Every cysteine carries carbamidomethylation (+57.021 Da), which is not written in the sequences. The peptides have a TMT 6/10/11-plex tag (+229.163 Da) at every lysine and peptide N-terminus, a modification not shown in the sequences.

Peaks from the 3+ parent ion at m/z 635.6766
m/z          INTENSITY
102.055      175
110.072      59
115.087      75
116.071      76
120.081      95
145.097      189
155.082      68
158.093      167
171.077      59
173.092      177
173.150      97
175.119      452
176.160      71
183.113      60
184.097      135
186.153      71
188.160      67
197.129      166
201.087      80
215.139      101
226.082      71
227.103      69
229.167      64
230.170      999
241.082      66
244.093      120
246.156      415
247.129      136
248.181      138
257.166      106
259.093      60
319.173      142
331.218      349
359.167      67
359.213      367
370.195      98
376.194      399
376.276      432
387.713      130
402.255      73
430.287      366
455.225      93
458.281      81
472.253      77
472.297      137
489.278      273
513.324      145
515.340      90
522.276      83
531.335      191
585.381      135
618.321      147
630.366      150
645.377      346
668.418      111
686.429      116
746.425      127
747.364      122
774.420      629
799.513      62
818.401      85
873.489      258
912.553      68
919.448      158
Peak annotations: [(175.119, "y1 +R"), (319.173, "y3 +GS"), (376.194, "y4 +G"), (489.278, "y5 +L"), (618.321, "y6 +E"), (747.364, "y7 +E"), (818.401, "y8 +A"), (919.448, "y9 +T"), (331.218, "b1 +T"), (430.287, "b2 +V"), (531.335, "b3 +T"), (645.377, "b4 +N"), (774.420, "b5 +E"), (873.489, "b6 +V"), (158.093, "y1-NH3"), (359.167, "y4-NH3"), (472.253, "y5-NH3"), (513.324, "b3-H2O"), (746.425, "a5"), (145.097, "int. TA-CO"), (155.082, "int. TA-H2O"), (173.092, "int. TA"), (197.129, "int. IT-H2O"), (201.087, "int. AE"), (215.139, "int. IT"), (226.082, "int. NE-H2O"), (241.082, "int. EE-H2O"), (244.093, "int. NE"), (259.093, "int. EE"), (102.055, "immonium E"), (230.170, "whole tag")]
Match: TVTNEVITAEELGGSR, firm
Modified residues: only the fixed ones | Formula: C77[13C]4H138N21[15N]O30 | Calculated mass: 1904.0054 Da | Error: +1.4 ppm | Matched intensity: 63% | Cleavages seen: 14 of 15 | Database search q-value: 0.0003 | Species: Emiliania huxleyi | Neutral mass: 1904.008 Da | Order not fixed by the main ion series: G14-S15

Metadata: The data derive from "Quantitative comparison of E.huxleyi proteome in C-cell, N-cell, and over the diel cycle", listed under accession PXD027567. Species: Emiliania huxleyi. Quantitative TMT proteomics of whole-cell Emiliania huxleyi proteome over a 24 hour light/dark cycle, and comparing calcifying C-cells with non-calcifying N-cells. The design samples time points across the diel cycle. Proteolytic enzyme: trypsin. Instrument: Q Exactive HF; fragmentation: HCD.